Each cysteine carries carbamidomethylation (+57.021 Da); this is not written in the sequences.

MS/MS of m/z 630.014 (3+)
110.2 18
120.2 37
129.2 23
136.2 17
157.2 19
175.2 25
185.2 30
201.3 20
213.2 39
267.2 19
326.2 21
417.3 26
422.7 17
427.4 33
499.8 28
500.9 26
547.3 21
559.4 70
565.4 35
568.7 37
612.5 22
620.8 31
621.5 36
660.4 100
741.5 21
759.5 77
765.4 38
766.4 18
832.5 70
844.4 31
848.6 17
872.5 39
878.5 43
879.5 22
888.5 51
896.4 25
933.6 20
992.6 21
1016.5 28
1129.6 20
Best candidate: LFRPGTSIQEVTGEVVR 0.99
Modifications: none
Elemental formula: C83H138N24O26
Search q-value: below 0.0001
Peak labels: 175.2 y1; 559.4 y5; 660.4 y6; 759.5 y7; 888.5 y8; 1016.5 y9; 417.3 b3; 872.5 b8; 157.2 y1-18; 499.8 y9-18^2; 848.6 b16-18^2; 565.4 y10^2 or b10^2; 741.5 y7-18 or b7-18; 1129.6 b10 or y10; 120.2 imm(F)

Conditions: Proteolysis was carried out with trypsin. For these measurements the instrument was Orbitrap Fusion Lumos. Fragment masses are of low resolution, good to about 0.5 m/z.